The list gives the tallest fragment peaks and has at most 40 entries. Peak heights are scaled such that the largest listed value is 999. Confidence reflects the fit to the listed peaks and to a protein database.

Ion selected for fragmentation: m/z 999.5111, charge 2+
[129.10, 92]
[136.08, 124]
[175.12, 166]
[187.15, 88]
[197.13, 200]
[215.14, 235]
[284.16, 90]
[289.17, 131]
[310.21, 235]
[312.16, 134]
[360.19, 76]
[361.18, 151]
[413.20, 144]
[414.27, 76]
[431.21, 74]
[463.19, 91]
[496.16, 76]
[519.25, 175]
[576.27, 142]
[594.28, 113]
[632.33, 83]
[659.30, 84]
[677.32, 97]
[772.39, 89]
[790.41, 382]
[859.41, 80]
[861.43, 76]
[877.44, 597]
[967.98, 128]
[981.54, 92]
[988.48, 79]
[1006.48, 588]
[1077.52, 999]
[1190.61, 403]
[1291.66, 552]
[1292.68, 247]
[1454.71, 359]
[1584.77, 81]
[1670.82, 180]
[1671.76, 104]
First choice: ITLSEYTLAESGTITENR (0.99)
Mods: none | Molecular formula: C85H140N22O33 | Precursor error: +6.2 ppm | Matched intensity: 73% | Order taken from the database: I1-T2, S4-E5, G12-T13, T15-E16
Matched peaks:
136.08: Y immonium
175.12: y(1)+
187.15: a(2)+
197.13: b(2)-H2O+
215.14: b(2)+
289.17: y(2)+
310.21: b(3)-H2O+
431.21: int. TLSE
519.25: y(4)+
632.33: y(5)+
772.39: y(7)-H2O+
790.41: y(7)+
877.44: y(8)+
988.48: y(9)-H2O+
1006.48: y(9)+
1077.52: y(10)+
1190.61: y(11)+
1291.66: y(12)+
1454.71: y(13)+
1670.82: y(15)+

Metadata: The sample is from Saccharomyces cerevisiae. Recorded for this sample: material: mitochondria; genotype: fmp40 deletion; method: Orbitrap Exploris 480, DDA positive mode. Proteins were subjected to digestion with trypsin. Fragmentation was done with HCD.